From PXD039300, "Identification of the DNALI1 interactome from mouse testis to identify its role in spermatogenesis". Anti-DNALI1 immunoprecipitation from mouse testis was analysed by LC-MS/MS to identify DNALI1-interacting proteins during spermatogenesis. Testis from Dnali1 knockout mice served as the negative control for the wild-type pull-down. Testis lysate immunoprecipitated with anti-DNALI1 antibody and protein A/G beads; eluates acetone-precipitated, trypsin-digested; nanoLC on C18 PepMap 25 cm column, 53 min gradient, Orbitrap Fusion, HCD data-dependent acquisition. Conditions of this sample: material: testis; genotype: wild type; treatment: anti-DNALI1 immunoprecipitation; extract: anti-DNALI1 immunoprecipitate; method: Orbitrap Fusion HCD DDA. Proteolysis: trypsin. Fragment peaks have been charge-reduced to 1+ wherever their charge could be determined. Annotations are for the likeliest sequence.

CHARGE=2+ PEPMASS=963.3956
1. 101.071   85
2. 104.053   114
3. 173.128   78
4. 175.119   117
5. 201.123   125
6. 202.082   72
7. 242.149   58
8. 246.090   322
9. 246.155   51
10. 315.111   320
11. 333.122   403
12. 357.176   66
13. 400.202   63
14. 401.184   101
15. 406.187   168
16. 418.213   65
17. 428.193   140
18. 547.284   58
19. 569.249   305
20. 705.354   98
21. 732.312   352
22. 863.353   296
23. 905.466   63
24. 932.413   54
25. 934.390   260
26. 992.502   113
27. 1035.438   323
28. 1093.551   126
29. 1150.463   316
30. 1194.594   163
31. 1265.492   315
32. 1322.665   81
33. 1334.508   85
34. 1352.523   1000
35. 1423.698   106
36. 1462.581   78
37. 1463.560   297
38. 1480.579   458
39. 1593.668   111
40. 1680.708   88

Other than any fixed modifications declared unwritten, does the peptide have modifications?
Yes, it has oxidation on M11 and carbamidomethylation on C14.

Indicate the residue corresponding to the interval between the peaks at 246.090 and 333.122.
The difference is 87.032, which corresponds to serine (S), residue mass 87.032.

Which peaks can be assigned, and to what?
101.071 is Q immonium; 104.053 is M immonium; 173.128 is int SL-CO; 175.119 is y1; 201.123 is int SL; 202.082 is int NS; 242.149 is int LQ; 246.090 is b2; 246.155 is y2; 315.111 is b3-H2O; 333.122 is b3; 406.187 is y3; 428.193 is b4-H2O; 569.249 is y4; 732.312 is y5; 1334.508 is y11-H2O; 1352.523 is y11; 1462.581 is y12-H2O; 1463.560 is y12-NH3; 1480.579 is y12; 1593.668 is y13; 1680.708 is y14

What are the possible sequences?
MNSLQTDDAAM(+15.99)YYC(+57.02)AR
Match confidence: 99%